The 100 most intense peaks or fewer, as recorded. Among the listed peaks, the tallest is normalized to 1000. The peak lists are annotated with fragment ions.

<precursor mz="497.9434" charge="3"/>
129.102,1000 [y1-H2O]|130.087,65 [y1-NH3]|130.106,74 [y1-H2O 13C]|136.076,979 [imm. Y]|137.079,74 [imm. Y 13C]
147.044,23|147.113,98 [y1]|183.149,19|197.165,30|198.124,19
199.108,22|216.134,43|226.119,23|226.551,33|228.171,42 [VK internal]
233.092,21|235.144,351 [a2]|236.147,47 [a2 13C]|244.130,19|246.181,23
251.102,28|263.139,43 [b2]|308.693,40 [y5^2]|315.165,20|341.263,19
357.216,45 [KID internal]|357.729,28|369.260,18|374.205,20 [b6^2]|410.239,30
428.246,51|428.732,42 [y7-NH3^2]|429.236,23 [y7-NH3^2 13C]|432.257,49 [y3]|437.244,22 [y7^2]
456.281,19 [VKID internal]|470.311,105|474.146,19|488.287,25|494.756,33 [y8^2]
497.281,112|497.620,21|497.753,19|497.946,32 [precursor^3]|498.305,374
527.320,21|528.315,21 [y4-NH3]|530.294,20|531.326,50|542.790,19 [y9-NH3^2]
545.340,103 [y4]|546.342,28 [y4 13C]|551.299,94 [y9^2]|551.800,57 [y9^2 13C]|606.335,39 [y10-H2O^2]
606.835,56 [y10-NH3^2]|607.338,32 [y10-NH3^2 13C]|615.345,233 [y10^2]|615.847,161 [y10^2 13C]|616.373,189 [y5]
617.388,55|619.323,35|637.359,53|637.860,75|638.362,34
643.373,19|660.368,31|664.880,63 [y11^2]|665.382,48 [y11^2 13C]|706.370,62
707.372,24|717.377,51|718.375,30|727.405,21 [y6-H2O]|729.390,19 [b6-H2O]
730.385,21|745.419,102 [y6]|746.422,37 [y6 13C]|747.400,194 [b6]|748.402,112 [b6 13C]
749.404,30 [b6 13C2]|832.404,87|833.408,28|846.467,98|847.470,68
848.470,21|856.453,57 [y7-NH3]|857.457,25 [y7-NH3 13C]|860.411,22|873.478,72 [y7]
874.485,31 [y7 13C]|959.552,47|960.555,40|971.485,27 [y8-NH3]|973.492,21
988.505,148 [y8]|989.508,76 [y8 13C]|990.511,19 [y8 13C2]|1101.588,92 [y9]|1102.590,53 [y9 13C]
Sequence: YVKIDQEAIREK (prob. 99%)
Modified residues: none
Elemental formula: C66H110N18O21
Backbone bonds with an ion: 10 of 11
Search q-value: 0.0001
Source protein: Cobalamin binding protein (Ferpe_1994, H9UEU9)
Location: 363-374
Neutral mass: 1490.808 Da

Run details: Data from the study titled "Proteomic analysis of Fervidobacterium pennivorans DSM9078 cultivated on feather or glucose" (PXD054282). Sampled organism(s): Fervidobacterium pennivorans DSM 9078. Sample details: strain: DSM 9078; genome: CP003260. The digesting enzyme was trypsin. MS/MS acquired on Orbitrap Exploris 480.